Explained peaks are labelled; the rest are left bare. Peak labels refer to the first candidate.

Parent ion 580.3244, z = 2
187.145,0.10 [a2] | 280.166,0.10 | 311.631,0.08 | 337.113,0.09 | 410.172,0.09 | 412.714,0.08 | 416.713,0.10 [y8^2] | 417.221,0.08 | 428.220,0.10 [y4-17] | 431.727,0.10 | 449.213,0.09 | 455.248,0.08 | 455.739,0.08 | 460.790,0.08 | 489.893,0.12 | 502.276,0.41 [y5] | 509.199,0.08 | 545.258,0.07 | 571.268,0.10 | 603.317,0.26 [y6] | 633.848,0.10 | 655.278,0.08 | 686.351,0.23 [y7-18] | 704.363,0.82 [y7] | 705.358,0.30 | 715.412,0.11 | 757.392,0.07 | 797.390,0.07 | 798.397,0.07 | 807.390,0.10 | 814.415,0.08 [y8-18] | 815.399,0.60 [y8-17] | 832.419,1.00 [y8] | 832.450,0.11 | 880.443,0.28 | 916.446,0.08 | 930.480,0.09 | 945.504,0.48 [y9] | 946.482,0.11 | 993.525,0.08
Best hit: TLLQTTGAQAR
Probability correct: 99%
Molecular formula: C48H86N16O17 | Mass error: -1.2 ppm | Share of listed intensity explained: 58% | Cleavages seen: 5 of 10 | Neutral mass: 1158.634 Da | Order not fixed by the main ion series: T1-L2, G7-R11

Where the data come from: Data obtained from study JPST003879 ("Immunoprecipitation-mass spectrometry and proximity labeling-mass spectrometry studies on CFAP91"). Source organism: Mus musculus. Conditions of this sample: method: nanoLC-MS/MS, timsTOF Pro. The sample was digested using trypsin.